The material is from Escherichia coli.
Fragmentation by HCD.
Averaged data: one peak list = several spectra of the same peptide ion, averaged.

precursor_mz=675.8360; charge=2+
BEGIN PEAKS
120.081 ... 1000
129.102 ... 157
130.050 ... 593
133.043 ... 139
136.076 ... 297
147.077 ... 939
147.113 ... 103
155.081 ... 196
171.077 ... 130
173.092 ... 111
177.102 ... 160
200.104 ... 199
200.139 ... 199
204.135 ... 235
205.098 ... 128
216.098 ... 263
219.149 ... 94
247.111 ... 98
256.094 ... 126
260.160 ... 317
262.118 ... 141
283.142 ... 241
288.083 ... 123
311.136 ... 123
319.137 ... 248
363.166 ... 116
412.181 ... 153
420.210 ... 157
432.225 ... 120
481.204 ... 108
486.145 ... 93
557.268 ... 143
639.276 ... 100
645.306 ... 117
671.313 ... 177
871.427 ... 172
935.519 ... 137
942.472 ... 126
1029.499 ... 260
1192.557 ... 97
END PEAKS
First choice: QAGATSSAVGFNIQ
Est. probability: 60%
Explained peaks: y1 (147.077), y2 (260.160), b2 (200.104), y1-NH3 (130.050), b4-NH3 (311.136), b5-NH3 (412.181), GFN internal (319.137), GFNI internal (432.225), F immonium (120.081)